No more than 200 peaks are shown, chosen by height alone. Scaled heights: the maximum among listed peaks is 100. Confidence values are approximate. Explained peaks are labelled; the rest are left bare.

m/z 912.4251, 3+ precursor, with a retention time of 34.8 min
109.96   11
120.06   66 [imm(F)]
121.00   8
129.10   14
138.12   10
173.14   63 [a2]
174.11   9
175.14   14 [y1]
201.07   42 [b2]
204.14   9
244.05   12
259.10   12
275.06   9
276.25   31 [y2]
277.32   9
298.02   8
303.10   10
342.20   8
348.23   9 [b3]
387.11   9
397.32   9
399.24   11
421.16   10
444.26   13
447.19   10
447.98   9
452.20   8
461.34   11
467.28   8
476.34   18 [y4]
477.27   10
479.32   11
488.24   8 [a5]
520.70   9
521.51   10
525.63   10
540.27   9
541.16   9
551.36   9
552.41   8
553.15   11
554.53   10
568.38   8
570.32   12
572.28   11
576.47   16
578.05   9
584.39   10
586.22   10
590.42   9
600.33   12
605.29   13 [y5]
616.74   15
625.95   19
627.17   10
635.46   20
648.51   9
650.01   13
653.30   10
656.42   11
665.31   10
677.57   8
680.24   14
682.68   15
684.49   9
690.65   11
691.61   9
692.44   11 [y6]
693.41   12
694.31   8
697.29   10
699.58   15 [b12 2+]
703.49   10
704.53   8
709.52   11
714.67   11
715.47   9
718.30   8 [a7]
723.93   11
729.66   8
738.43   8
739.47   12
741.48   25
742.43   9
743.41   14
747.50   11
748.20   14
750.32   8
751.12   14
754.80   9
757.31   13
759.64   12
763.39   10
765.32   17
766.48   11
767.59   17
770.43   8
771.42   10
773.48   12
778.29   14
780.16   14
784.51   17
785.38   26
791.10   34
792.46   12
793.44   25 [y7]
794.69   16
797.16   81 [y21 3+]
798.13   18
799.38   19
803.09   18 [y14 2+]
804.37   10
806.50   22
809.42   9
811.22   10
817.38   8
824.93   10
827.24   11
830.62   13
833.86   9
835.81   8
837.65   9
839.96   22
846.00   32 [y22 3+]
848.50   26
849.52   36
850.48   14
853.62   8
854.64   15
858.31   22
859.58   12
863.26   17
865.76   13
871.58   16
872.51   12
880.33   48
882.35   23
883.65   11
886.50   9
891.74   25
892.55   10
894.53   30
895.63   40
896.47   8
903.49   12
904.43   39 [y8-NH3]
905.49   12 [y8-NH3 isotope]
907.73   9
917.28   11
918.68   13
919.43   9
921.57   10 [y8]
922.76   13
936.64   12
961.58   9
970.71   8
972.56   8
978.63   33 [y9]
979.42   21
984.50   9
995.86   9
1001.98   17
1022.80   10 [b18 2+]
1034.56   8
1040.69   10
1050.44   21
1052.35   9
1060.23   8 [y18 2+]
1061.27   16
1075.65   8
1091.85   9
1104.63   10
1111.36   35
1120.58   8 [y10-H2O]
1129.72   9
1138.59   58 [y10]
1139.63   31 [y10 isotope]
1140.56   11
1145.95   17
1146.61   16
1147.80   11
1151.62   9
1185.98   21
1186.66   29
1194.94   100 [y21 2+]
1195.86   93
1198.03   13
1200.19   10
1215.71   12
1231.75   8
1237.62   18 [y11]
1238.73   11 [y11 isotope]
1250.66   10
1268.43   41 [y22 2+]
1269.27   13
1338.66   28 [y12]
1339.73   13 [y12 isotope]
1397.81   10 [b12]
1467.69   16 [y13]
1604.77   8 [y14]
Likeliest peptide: SLFPATEKEQHETVC[Carbamidomethyl]GQTSEAETR (99%)
Mods: carbamidomethylation on C15
Mass error: +1.1 ppm
Bonds covered: 16 of 23
Protein match: Uncharacterized protein (TGME49_263750, S8F205)

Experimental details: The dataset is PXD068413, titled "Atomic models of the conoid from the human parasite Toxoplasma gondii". Organism(s): Toxoplasma gondii. Digest: trypsin. MS/MS acquired on Orbitrap Eclipse. Fragment m/z values are accurate only to about 0.5.